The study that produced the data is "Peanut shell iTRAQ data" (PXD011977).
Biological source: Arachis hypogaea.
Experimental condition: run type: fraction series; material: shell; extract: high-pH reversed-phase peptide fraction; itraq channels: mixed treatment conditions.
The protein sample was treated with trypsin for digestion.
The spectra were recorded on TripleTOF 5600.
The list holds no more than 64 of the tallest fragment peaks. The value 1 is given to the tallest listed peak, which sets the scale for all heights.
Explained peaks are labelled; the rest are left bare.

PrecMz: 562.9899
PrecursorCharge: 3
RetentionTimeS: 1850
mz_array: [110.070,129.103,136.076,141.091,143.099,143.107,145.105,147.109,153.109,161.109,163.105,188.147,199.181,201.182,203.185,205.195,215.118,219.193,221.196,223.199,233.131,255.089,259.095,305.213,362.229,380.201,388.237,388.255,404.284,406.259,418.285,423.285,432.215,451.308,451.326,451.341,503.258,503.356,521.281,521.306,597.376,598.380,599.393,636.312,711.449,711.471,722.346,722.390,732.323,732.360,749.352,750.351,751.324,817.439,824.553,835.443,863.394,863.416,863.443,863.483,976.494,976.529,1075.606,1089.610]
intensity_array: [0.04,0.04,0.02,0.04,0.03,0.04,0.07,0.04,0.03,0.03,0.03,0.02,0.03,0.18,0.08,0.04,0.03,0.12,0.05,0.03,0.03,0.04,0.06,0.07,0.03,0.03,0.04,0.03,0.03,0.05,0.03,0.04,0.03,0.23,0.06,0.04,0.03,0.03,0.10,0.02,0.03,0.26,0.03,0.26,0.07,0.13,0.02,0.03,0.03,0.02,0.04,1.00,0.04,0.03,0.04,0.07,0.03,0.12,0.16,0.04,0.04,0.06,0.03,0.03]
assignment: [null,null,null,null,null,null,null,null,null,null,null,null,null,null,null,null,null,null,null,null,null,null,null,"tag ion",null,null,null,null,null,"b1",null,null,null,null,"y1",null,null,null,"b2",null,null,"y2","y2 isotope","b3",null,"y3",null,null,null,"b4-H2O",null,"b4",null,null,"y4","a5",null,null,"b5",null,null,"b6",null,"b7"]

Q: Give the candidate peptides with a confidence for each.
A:
1. (+304.21)-TDDNILLFK(+304.21) | 0.99

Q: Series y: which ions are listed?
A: y1, y2, y3 and y4.

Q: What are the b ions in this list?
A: b1, b2, b3, b4, b5, b6 and b7.